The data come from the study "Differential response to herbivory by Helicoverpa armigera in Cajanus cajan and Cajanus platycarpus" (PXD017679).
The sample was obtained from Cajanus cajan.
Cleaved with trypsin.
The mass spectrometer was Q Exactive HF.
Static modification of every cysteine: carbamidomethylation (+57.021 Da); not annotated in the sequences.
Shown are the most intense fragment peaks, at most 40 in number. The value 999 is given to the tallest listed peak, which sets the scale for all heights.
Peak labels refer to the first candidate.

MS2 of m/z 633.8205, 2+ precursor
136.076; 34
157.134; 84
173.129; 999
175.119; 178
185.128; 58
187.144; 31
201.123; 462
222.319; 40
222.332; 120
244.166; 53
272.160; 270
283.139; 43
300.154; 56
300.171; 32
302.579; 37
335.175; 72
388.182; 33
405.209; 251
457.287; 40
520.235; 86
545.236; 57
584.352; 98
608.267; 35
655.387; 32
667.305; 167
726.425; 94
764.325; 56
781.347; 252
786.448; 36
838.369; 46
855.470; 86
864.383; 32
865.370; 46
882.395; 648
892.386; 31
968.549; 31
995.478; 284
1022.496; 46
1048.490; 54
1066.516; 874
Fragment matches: 175.12 (y1 +R), 405.21 (y3 +TE), 520.24 (y4 +D), 667.31 (y5 +F), 781.35 (y6 +N), 882.40 (y7 +T), 995.48 (y8 +L), 1066.52 (y9 +A), 201.12 (b2 +TV), 272.16 (b3 +A), 388.18 (y3-NH3), 764.33 (y6-NH3), 864.38 (y7-H2O), 865.37 (y7-NH3), 173.13 (a2), 244.17 (a3)
Candidates:
1. TVALTNFDTER, probability 0.99
Error: +1.0 ppm
Intensity explained: 78%
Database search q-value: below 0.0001
From protein: NADP-dependent oxidoreductase domain-containing protein (KK1_040488, A0A151R6Z2)
Location: 194-204
Protein's organism: Cajanus cajan
Measured neutral mass: 1265.626 Da
Residues whose order the peaks leave open: T1-V2, T9-E10
Probably co-isolated: LADLEAAPAAVAR [z=2] - 185.13 (b2), 300.15 (b3), 584.35 (y6), 655.39 (y7), 726.43 (y8), 855.47 (y9), 968.55 (y10)